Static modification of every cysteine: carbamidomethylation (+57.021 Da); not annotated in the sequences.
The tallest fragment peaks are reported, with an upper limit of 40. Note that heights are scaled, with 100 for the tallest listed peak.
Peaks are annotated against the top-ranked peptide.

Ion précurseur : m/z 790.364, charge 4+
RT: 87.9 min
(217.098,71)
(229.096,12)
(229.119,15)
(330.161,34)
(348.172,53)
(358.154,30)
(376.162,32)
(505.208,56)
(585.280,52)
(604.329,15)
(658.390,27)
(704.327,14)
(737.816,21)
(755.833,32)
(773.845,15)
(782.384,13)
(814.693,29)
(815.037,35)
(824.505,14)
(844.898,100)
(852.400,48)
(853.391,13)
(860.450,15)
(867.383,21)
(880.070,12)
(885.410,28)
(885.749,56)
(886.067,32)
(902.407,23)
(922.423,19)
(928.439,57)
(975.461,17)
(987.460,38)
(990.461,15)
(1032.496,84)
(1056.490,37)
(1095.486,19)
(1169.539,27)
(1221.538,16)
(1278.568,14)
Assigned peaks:
229.119: internal-EV
348.172: a2
358.154: b2-H2O
376.162: b2
505.208: b3
585.280: y10(2+)
658.390: y5
704.327: y19(3+)
814.693: y22(3+)
844.898: y15(2+)
852.400: y23(3+)
860.450: y7
885.410: y24(3+)
885.749: y24(3+) 13C
902.407: y16(2+)
928.439: y25(3+)
975.461: y8
987.460: y18(2+)
990.461: y26(3+)
1032.496: y9
1169.539: y10
1221.538: y22(2+)
Plausible peptides:
1. (+42.01)-FWEVISDEHGIDPTGTYHGDSDLQLER | moderate

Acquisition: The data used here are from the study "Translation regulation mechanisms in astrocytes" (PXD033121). Source species: Mus musculus. Proteolysis was carried out with trypsin. MS instrument: Q Exactive HF | fragmentation: HCD.